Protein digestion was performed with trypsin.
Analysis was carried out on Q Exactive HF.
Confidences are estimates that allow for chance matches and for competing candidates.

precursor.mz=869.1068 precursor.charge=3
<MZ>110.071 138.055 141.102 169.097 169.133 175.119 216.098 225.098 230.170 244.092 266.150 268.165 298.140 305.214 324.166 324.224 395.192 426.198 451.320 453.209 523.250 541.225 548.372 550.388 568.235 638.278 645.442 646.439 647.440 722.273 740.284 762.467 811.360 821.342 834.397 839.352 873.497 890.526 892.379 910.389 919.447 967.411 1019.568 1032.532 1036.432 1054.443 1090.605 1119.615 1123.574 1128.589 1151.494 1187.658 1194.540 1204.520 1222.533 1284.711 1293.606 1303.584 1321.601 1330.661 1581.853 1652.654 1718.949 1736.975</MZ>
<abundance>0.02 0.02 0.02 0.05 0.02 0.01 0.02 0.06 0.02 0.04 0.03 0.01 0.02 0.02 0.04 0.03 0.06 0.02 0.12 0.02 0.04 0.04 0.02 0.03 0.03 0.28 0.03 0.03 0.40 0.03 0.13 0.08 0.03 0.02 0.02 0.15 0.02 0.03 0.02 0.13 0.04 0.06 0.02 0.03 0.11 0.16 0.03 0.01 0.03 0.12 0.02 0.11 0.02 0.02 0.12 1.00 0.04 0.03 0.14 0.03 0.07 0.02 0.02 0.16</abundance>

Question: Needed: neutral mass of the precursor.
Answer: Neutral mass = 3 × (m/z − 1.00728) = 2604.299 Da.

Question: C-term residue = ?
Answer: K, lysine.

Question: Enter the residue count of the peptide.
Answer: It contains 23 residues.

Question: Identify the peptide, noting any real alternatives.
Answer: SHVEDGDVAGSPAVPPAEQDPVK[+304.2071]
Assignment confidence: 99%

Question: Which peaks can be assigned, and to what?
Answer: Imm-H (110.071), int PA-CO (141.102), int PA (169.097), int AGS (216.098), b2 (225.098), int QD (244.092), int PPA (266.150), int PAV (268.165), int PAE (298.140), intact tag (305.214), b3 (324.166), y3++ (324.224), int PPAE (395.192), int PAEQ (426.198), y1 (451.320), b4 (453.209), int PPAEQ (523.250), int PAEQD (541.225), y2 (550.388), b5 (568.235), int PPAEQD (638.278), y3 (647.440), b7-H2O (722.273), b7 (740.284), y4 (762.467), a8 (811.360), b8-H2O (821.342), b8 (839.352), y5-NH3 (873.497), y5 (890.526), b9-H2O (892.379), b9 (910.389), b10 (967.411), y6 (1019.568), b11-H2O (1036.432), b11 (1054.443), y7 (1090.605), b12 (1151.494), y8 (1187.658), a13 (1194.540), b13-H2O (1204.520), b13 (1222.533), y9 (1284.711), a14 (1293.606), b14-H2O (1303.584), b14 (1321.601)

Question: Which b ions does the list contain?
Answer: b2, b3, b4, b5, b7, b8, b9, b10, b11, b12, b13 and b14.

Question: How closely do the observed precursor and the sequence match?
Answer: Compared with the calculated m/z (869.1070), the error amounts to -0.2 ppm.

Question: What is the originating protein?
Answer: Ribosome-binding protein 1 (Rrbp1, F1M853), residues 1310 to 1332.

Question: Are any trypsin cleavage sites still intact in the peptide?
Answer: None present.